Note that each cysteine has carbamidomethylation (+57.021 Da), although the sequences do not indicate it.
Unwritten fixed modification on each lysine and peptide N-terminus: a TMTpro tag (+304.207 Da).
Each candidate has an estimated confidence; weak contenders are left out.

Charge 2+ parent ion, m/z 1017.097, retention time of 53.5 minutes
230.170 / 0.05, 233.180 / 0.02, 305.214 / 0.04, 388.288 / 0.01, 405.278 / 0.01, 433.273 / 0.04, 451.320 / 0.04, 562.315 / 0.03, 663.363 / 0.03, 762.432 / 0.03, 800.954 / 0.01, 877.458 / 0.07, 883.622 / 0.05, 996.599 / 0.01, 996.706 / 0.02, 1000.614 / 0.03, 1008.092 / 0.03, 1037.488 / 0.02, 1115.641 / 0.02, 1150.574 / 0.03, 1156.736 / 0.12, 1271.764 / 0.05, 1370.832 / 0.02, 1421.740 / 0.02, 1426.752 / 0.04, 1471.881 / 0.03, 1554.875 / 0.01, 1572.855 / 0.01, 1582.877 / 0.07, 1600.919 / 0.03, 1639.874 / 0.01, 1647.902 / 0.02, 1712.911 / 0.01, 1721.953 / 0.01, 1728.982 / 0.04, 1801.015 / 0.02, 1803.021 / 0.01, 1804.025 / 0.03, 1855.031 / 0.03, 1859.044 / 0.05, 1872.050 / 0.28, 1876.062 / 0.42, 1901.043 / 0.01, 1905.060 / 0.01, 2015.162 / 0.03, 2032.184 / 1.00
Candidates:
#1 QETVDCLKK (99%)
Elemental formula: C70[13C]21H156N16[15N]6O26S; Backbone bonds with an ion: 8 of 8; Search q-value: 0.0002; Order not shown by the fragments: none
Peak assignments: intact tag = 305.214, a1 = 405.278, b1 = 433.273, y1 = 451.320, b2 = 562.315, b3 = 663.363, b4 = 762.432, b5 = 877.458, y2 = 883.622, y3 = 996.706, precursor-18^2 = 1008.092, b6 = 1037.488, b7 = 1150.574, y4 = 1156.736, y5 = 1271.764, y6 = 1370.832, y7 = 1471.881, a8 = 1554.875, b8 = 1582.877, y8 = 1600.919

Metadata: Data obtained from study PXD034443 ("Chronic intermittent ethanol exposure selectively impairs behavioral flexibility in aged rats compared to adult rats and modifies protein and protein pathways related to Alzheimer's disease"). Species of origin: Rattus norvegicus. Recorded for this sample: material: hippocampus; time: young adult (8 weeks old at start); tmt mix: ethanol gavage and water gavage rats; fraction: 5. Digested with trypsin. Source instrument: Q Exactive HF.